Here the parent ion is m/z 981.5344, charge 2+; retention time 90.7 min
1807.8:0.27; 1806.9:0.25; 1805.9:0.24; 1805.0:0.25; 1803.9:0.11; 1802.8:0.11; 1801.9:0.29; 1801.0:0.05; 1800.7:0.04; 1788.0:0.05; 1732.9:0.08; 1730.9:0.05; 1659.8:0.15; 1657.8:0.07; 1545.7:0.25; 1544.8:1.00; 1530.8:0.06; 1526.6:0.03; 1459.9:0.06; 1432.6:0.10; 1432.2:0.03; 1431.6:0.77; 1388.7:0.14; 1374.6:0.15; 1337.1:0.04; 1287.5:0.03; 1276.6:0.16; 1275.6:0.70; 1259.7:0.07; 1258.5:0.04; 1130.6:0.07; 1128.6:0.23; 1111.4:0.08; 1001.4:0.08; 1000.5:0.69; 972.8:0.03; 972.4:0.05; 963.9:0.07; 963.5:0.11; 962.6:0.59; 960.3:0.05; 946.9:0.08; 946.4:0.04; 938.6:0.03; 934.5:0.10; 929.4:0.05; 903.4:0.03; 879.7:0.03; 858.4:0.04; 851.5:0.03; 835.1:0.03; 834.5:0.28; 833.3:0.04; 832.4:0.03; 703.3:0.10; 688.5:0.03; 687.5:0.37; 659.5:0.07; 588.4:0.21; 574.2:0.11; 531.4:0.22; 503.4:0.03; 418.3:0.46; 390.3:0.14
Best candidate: [+304.2071]-ILGVFQPAEEAAEGAR (0.99)
Mods: a TMTpro tag on the N-terminus
Monoisotopic mass: 1961.0543 Da
Precursor mass error: -0.0 ppm
Explained intensity: 74%
Bond coverage: 14 of 15
Protein: N-acetyl-L,L-diaminopimelate deacetylase (KY5_6080, A0A291QHR9)
Position in protein: 134-149
Organism: Streptomyces formicae
Measured neutral mass: 1961.054 Da
Residues the ladder does not order: G14-A15
Fragment annotation: a1+ 390.3, b1+ 418.3, b2+ 531.4, y6+ 574.2, b3+ 588.4, a4+ 659.5, b4+ 687.5, b4+ isotope 688.5, y7+ 703.3, y8+ 832.4, b5+ 834.5, y9+ 903.4, a6+ 934.5, b6+ 962.6, b6+ isotope 963.5, y10+ 1000.5, y10+ isotope 1001.4, y11-NH3+ 1111.4, y11+ 1128.6, b8+ 1130.6, y12-NH3+ 1258.5, b9+ 1259.7, y12+ 1275.6, y12+ isotope 1276.6, y13+ 1374.6, b10+ 1388.7, y14+ 1431.6, b11+ 1459.9, b12+ 1530.8, y15+ 1544.8, y15+ isotope 1545.7, b13+ 1659.8, b15+ 1788.0

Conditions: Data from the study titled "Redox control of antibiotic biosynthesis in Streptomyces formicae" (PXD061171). Derived from Streptomyces formicae. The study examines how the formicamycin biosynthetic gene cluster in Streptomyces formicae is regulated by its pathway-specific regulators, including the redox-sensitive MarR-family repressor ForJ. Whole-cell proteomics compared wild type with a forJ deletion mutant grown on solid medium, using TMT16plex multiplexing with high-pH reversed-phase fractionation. Experimental condition: material: whole-cell biomass; medium: SFM agar; time: 5 days growth. Digestion of the proteins employed trypsin. Note that the data were acquired on Orbitrap Eclipse with CID fragmentation. Fragment m/z values are accurate only to about 0.5.